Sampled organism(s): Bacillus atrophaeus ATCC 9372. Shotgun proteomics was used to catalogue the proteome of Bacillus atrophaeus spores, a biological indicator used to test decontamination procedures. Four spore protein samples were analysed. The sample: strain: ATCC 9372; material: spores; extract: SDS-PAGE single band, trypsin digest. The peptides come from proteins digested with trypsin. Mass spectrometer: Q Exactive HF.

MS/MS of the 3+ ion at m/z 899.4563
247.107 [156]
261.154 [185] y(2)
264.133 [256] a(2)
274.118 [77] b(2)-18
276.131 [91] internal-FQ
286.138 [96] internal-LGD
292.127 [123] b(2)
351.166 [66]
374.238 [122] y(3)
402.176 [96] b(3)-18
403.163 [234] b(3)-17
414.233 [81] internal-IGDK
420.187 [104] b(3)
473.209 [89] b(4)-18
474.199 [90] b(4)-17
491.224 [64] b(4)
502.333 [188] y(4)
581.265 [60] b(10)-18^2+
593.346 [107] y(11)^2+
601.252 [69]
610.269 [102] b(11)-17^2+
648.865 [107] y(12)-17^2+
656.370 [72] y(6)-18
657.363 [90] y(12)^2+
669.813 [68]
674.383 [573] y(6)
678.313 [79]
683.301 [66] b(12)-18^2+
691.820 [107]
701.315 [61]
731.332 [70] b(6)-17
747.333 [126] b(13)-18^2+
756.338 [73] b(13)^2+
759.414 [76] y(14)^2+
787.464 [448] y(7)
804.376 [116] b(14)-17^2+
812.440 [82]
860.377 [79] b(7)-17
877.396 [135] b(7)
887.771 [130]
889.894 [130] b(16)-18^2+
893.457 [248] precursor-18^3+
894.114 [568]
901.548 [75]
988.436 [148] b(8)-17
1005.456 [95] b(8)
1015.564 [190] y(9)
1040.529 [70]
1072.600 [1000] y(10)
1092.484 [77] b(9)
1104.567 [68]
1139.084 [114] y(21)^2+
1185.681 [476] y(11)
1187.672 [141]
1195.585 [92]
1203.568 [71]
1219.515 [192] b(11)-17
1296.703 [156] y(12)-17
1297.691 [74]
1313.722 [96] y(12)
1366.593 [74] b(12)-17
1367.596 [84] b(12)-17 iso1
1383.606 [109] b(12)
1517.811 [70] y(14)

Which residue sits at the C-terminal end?
Lysine, K.

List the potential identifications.
QYQAKEEQSSGFQLGDLIGDKLNK
Certainty: near certain, 99%

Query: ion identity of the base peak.
m/z 1072.600 is assigned as y(10), that is, the last 10 residues (GDLIGDKLNK), charge 1+.